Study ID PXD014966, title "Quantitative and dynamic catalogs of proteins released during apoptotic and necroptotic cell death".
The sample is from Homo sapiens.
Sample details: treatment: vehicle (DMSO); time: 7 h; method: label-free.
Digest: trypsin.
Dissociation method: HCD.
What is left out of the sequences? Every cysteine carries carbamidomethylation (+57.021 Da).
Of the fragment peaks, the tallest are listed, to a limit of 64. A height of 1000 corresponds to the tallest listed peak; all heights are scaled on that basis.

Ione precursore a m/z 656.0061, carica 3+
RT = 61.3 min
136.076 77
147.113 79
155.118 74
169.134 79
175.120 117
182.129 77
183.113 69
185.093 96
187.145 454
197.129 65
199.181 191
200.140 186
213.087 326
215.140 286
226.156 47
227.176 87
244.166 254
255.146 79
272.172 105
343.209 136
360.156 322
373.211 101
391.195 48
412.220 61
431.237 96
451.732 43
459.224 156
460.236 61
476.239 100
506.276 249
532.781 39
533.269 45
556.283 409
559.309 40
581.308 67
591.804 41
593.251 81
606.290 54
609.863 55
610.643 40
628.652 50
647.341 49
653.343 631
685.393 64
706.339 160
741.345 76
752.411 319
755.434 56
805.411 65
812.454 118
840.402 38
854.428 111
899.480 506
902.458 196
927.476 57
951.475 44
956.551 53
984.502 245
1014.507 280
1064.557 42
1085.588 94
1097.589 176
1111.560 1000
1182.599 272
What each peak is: 902.458: y8+ | 199.181: a2+ | 706.339: y6+ | 175.120: y1+ | 476.239: b8++ | 227.176: b2+ | 593.251: y5+ | 581.308: b10++ | 805.411: y7+ | 391.195: y3+ | 951.475: b8+ | 451.732: y8++ | 1064.557: b9+ | 532.781: b9++
Top hit: LLHSFHSELPVLSDSER
Assignment confidence: 90%
Mods: none | Formula: C87H136N24O28 | Precursor error: +0.4 ppm | Source protein: Nuclear pore complex protein Nup88 (NUP88, Q99567) | Neutral mass: 1964.996 Da
Probably mixed in: KAPDFVFYAPR/2 at m/z 655.85, with 200.140: b2+ | 272.172: y2+ | 343.209: y3+ | 412.220: b4+ | 506.276: y4+ | 653.343: y5+ | 752.411: y6+ | 899.480: y7+ | 1014.507: y8+ | 1111.560: y9+ | 1182.599: y10+